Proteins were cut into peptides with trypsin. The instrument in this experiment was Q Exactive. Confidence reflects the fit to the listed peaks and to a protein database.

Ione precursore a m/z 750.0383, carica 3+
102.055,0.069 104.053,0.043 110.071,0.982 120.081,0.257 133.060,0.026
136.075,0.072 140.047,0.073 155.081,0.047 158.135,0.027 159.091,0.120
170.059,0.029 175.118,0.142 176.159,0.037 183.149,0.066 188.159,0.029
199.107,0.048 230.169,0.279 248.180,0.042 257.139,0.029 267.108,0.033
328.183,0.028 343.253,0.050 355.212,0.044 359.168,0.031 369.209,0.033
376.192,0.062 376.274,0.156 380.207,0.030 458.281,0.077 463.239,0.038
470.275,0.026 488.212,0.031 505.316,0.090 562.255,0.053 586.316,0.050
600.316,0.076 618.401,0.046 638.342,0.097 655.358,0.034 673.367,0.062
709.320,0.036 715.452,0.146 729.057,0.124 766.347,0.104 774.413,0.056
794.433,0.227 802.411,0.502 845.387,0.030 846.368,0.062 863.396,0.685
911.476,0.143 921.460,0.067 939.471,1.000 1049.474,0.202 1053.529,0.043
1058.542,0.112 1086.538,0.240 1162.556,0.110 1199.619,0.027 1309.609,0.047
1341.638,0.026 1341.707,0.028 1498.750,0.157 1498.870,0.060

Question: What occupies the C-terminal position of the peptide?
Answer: Residue: arginine (R).

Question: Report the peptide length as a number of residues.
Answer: 17 amino acid residues.

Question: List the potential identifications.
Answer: (tmt)-LDNTEHFLWPGFGENSR
Reliability: 0.99

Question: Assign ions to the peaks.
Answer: 102.055 [imm(E)] | 110.071 [imm(H)] | 120.081 [imm(F)] | 155.081 [internal PG] | 159.091 [imm(W)] | 175.118 [y(1)+] | 230.169 [tag ion] | 267.108 [internal EH] | 343.253 [b(1)+] | 359.168 [y(3)-NH3+] | 376.192 [y(3)+] | 458.281 [b(2)+] | 488.212 [y(4)-NH3+] | 562.255 [y(5)+] | 600.316 [b(8)++] | 655.358 [b(4)-H2O+] | 673.367 [b(4)+] | 709.320 [y(6)+] | 766.347 [y(7)+] | 774.413 [a(5)+] | 802.411 [b(5)+] | 845.387 [y(8)-H2O+] | 846.368 [y(8)-NH3+] | 863.396 [y(8)+] | 911.476 [a(6)+] | 921.460 [b(6)-H2O+] | 939.471 [b(6)+] | 1049.474 [y(9)+] | 1058.542 [a(7)+] | 1086.538 [b(7)+] | 1162.556 [y(10)+] | 1199.619 [b(8)+]